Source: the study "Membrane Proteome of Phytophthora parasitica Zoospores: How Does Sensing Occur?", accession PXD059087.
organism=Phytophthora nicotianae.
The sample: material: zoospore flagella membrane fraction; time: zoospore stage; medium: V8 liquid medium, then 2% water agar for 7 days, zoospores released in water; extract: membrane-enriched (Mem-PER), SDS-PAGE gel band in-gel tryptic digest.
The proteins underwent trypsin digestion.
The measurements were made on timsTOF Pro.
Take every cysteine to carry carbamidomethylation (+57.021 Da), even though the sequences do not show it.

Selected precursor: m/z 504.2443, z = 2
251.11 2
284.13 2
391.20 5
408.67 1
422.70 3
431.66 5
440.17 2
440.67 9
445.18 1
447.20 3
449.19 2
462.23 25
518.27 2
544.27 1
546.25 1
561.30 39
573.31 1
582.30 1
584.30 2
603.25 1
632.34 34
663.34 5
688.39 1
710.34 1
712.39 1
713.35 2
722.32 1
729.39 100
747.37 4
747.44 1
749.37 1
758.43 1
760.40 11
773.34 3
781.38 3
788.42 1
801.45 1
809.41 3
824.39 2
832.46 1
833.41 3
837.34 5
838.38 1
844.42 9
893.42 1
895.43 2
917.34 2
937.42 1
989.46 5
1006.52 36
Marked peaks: {"391.20": "y3 +SER", "462.23": "y4 +A", "561.30": "y5 +V", "632.34": "y6 +A", "729.39": "y7 +P", "844.42": "y8 +D", "284.13": "int. DPA"}
Likeliest peptide: YDPAVASER
Match confidence: 0.99
Other candidates: n/a
Formula: C43H66N12O16 | Theoretical neutral mass: 1006.4720 Da | Share of listed intensity explained: 61% | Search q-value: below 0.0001 | Observed mass: 1006.474 Da | Order taken from the database: S7-R9